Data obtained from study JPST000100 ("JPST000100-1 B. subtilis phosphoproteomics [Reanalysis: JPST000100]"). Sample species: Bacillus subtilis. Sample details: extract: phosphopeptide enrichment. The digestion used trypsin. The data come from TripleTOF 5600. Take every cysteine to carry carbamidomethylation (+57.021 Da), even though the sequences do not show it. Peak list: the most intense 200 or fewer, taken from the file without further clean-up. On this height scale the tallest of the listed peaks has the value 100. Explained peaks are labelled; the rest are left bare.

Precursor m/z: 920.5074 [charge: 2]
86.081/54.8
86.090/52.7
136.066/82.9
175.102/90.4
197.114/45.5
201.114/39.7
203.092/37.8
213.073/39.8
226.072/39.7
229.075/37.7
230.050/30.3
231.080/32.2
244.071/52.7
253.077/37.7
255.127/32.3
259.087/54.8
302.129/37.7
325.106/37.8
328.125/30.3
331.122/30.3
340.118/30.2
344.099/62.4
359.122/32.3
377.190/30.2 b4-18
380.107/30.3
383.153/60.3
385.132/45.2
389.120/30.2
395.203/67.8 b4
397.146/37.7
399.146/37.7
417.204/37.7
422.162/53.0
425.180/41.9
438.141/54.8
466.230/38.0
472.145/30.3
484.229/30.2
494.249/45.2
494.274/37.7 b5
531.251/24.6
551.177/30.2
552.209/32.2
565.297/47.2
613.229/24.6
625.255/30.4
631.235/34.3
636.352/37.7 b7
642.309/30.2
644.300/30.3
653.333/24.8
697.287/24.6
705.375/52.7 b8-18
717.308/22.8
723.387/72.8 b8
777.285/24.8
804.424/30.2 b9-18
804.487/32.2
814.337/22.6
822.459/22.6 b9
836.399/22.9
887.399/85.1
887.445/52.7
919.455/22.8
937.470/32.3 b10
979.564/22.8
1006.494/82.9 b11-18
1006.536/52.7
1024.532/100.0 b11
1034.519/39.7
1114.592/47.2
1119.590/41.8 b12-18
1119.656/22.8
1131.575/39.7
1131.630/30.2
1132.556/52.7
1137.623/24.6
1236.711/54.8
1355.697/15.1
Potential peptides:
1) AVSHVAASVDSLVILTEE 0.90
Formula: C80H134N20O29; Error: +20.5 ppm; Cleavages seen: 7 of 17; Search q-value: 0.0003; From protein: Heme-based aerotactic transducer HemAT (hemAT, O07621); Neutral mass: 1839.000 Da